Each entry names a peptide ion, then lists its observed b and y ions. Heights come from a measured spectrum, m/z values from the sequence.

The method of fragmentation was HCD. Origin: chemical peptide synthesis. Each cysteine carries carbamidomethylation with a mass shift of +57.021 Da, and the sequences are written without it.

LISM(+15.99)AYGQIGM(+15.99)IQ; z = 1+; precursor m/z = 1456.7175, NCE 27
<pre>
> (147.0764,100) = y1
> (260.1605,800) = y2
> (407.1959,600) = y3
> (461.2428,400) = b4
> (464.2173,1400) = y4
> (532.2800,1700) = b5
> (577.3014,3501) = y5
> (695.3433,2600) = b6
> (705.3600,1999) = y6
> (752.3647,1200) = b7
> (762.3815,7201) = y7
> (880.4233,9799) = b8
> (925.4448,3501) = y8
> (993.5074,9999) = b9
> (996.4819,1800) = y9
> (1050.5288,2300) = b10
> (1143.5173,700) = y10
> (1197.5642,4399) = b11
> (1230.5493,2099) = y11
> (1310.6483,4099) = b12
> (1343.6334,100) = y12
</pre>

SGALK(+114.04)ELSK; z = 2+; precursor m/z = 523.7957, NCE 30
<pre>
> (145.0608,4199) = b2
> (147.1128,4299) = y1
> (216.0979,6498) = b3
> (234.1448,6899) = y2
> (329.1819,900) = b4
> (347.2289,1500) = y3
> (416.2504,4299) = y6^2
> (451.7689,3798) = y7^2
> (476.2715,3501) = y4
> (480.2797,1600) = y8^2
> (571.3198,1400) = b5
> (700.3624,1200) = b6
> (718.4094,9999) = y5
> (813.4465,1500) = b7
> (831.4935,5800) = y6
> (900.4785,900) = b8
> (902.5306,2199) = y7
> (959.5520,600) = y8
</pre>

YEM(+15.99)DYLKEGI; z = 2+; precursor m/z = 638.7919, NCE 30
<pre>
> (132.1019,3100) = y1
> (189.1234,3601) = y2
> (293.1132,8798) = b2
> (318.1660,1400) = y3
> (440.1486,2900) = b3
> (446.2609,9999) = y4
> (492.7390,2400) = y8^2
> (555.1755,2500) = b4
> (557.2603,900) = y9^2
> (559.3450,5200) = y5
> (573.2446,1300) = b9^2
> (718.2389,1700) = b5
> (722.4083,3501) = y6
> (831.3229,1800) = b6
> (837.4352,5097) = y7
> (984.4706,6801) = y8
> (1113.5133,1800) = y9
> (1145.4819,1200) = b9
</pre>

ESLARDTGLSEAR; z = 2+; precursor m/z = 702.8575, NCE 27
<pre>
> (175.1190,2199) = y1
> (217.0819,600) = b2
> (246.1561,9999) = y2
> (401.2031,300) = b4
> (462.2307,500) = y4
> (538.2782,400) = y10^2
> (557.3042,500) = b5
> (575.3148,600) = y5
> (632.3362,800) = y6
> (638.3362,5497) = y12^2
> (672.3311,3200) = b6
> (733.3839,3501) = y7
> (773.3788,300) = b7
> (830.4003,500) = b8
> (848.4108,1400) = y8
> (943.4843,700) = b9
> (1030.5164,500) = b10
> (1159.5590,5800) = b11
> (1230.5961,1400) = b12
</pre>